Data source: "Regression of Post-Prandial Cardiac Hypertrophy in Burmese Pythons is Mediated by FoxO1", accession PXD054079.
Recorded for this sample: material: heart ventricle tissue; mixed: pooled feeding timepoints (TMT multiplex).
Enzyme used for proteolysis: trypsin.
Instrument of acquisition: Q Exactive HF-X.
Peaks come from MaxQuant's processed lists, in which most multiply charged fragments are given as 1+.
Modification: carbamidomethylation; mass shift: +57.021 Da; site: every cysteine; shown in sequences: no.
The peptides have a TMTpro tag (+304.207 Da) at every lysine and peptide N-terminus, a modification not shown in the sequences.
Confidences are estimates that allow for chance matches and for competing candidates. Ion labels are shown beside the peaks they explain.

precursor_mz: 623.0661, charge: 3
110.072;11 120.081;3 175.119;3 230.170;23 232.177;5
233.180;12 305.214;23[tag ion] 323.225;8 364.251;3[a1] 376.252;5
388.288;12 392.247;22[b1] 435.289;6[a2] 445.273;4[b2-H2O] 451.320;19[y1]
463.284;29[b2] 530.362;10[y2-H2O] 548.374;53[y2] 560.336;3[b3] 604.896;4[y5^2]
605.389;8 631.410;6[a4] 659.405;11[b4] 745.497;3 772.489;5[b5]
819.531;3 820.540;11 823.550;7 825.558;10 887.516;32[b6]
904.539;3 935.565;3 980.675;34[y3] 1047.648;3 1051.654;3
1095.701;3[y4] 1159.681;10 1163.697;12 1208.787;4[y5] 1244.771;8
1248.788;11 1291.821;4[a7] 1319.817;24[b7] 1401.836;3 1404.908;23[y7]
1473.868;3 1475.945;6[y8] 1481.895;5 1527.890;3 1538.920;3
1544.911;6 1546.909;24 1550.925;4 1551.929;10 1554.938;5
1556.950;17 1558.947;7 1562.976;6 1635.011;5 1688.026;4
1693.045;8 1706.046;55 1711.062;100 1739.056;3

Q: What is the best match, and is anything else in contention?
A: SAPVLDKPK (confidence 99%)